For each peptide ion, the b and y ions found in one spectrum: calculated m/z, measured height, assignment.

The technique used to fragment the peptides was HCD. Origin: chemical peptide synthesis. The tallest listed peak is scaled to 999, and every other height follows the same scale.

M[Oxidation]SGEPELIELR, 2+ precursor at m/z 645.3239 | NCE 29
175.119 30 y1
235.075 300 b2
288.203 70 y2
292.096 80 b3
417.246 100 y3
421.139 230 b4
435.258 210 y7++
530.330 70 y4
643.414 70 y5
772.456 40 y6
869.509 999 y7
998.552 70 y8
1055.573 170 y9
1142.605 60 y10

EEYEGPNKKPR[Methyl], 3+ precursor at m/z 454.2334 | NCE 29
189.135 20 y1
259.092 40 b2
286.187 100 y2
328.714 20 y5++
377.240 110 y6++
405.751 999 y7++
414.282 80 y3
470.272 430 y8++
542.377 40 y4
551.804 619 y9++
616.325 50 y10++
656.420 30 y5
753.473 10 y6
810.494 30 y7

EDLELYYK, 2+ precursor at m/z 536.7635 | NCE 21
147.113 160 y1
245.077 180 b2
310.176 669 y2
358.161 60 b3
414.729 170 y6++
473.239 999 y3
487.203 50 b4
586.324 949 y4
600.288 30 b5
715.366 519 y5
763.351 30 b6
828.450 250 y6
943.477 50 y7

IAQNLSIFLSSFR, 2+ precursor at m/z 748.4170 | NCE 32
175.119 60 y1
185.128 140 b2
313.187 120 b3
322.187 40 y2
409.219 90 y3
427.230 160 b4
496.251 240 y4
540.314 80 b5
609.336 240 y5
627.346 20 b6
756.404 579 y6
869.488 340 y7
956.520 999 y8
1069.604 270 y9
1183.647 410 y10
1311.706 80 y11
1382.743 50 y12